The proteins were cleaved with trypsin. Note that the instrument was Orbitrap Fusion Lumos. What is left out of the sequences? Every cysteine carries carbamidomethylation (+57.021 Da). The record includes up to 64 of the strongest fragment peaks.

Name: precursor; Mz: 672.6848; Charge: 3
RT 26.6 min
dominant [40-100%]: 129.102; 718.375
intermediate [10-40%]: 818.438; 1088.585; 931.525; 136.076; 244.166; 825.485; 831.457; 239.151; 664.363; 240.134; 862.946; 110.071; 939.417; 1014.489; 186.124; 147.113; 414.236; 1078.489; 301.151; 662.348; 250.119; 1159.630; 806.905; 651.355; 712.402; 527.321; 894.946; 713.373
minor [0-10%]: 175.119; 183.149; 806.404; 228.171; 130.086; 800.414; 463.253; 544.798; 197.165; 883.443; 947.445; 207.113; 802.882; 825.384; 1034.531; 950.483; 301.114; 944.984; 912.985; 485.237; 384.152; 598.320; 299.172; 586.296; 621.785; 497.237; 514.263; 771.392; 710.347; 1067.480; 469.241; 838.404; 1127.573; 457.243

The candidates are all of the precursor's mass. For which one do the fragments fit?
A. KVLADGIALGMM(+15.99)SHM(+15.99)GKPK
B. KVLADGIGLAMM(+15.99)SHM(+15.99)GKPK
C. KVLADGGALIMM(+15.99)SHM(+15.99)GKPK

C
Number of matched b and y ions: 11 for A, 11 for B and 13 for C.

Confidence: 0.95
Other possibilities: KVLADGGALIM(+15.99)MSHM(+15.99)GKPK, probability 0.05
Peak annotations for the first candidate:
ion	m/z
imm(H)	110.071
y1-H2O	129.102
y1-NH3	130.086
y1	147.113
b2	228.171
y2	244.166
int(GGAL)	299.172
int(ADGG)	301.114
b5	527.321
parent-CH4SO 3+	651.355
b8	712.402
y6	713.373
y7	800.414
y15 2+	802.882
y16-CH4SO 2+	806.404
y16-CH4SO 2+ 13C	806.905
b9	825.485
y16 2+	838.404
y17-CH4SO 2+	862.946
y8-CH4SO	883.443
y17 2+	894.946
y8	947.445
y9-CH4SO	1014.489
y9	1078.489
Probably mixed in: AASGNIIPSSTGAAK, charge 2, m/z 672.86; its peaks: b6 514.263, y8 718.375, y9 831.457, b13 1127.573